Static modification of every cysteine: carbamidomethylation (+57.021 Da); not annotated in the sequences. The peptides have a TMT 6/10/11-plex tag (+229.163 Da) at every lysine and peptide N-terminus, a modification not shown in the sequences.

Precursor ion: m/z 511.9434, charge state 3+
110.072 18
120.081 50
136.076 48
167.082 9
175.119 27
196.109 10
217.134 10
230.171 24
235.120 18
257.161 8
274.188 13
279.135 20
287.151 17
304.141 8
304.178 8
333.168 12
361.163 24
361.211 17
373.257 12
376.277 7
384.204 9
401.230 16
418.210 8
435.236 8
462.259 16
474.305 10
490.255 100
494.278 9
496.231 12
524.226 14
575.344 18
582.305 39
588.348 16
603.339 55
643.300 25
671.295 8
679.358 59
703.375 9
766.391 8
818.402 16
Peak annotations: 175.12: y1, 274.19: y2, 373.26: y3, 474.31: y4, 588.35: y5, 703.38: y6, 818.40: y7, 361.21: b1, 490.26: b2, 603.34: b3, 257.16: y2-NH3, 462.26: a2, 575.34: a3, 230.17: whole tag
Rank 1: MELIDDNTVVR (firm)
Modifications: only the fixed ones
Error: +0.8 ppm
Matched intensity: 42%
Cleavages seen: 10 of 10
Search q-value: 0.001
Source protein: Epithelial splicing regulatory protein 1 (ESRP1, Q6NXG1)
Organism: Homo sapiens
Order not shown by the fragments: none

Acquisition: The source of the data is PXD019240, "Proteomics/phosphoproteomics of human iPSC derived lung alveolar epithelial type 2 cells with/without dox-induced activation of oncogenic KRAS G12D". The sample was sourced from Homo sapiens. The peptides come from proteins digested with trypsin. The instrument used was Q Exactive HF-X. Fragment m/z values are singly charged equivalents where a charge could be assigned, and as recorded otherwise.